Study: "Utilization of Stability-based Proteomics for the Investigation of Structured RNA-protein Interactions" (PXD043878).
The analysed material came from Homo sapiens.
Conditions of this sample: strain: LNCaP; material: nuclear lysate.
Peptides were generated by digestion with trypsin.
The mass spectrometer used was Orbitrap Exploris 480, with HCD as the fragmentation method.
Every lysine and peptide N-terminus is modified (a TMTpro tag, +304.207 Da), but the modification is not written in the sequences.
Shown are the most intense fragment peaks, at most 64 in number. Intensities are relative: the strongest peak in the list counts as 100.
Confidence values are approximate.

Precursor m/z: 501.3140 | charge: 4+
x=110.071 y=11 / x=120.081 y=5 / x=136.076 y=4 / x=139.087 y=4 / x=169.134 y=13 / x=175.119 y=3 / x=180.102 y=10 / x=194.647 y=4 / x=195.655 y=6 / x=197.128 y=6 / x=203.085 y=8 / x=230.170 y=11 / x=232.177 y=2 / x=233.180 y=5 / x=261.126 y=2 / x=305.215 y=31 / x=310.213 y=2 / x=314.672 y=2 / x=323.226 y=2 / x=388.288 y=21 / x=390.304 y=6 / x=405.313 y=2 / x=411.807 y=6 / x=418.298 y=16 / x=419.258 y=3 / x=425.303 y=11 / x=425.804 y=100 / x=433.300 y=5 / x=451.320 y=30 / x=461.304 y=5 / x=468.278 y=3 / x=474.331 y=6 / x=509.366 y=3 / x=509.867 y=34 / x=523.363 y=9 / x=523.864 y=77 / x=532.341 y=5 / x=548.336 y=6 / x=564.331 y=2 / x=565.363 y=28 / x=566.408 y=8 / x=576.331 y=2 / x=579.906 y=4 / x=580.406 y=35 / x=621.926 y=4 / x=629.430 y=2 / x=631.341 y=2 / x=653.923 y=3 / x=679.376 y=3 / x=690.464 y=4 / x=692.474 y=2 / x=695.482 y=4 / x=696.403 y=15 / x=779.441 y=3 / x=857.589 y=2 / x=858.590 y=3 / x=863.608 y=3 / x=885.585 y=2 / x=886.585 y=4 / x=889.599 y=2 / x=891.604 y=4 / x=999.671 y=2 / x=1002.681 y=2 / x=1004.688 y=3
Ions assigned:
* 169.134 = PV-CO internal
* 197.128 = PV internal
* 261.126 = LM(+15.99) internal
* 305.215 = tag ion
* 310.213 = PVL internal
* 390.304 = a1
* 418.298 = b1
* 425.804 = b2^2
* 451.320 = y1
* 474.331 = b3^2
* 523.864 = b4^2
* 548.336 = y2-NH3
* 565.363 = y2
* 580.406 = b5^2
* 629.430 = KPV internal
* 653.923 = b6^2
* 679.376 = y3-NH3
* 696.403 = y3
* 779.441 = y4-CH4SO
ID: IKPVLM(+15.99)MNK
Posterior probability: 99%
PTMs: oxidation on M6
Elemental formula: C72[13C]21H163N15[15N]6O21S2
Matched intensity: 61%
Backbone bonds with an ion: 8 of 8
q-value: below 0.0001
Protein: Elongation factor 2 (EEF2, P13639)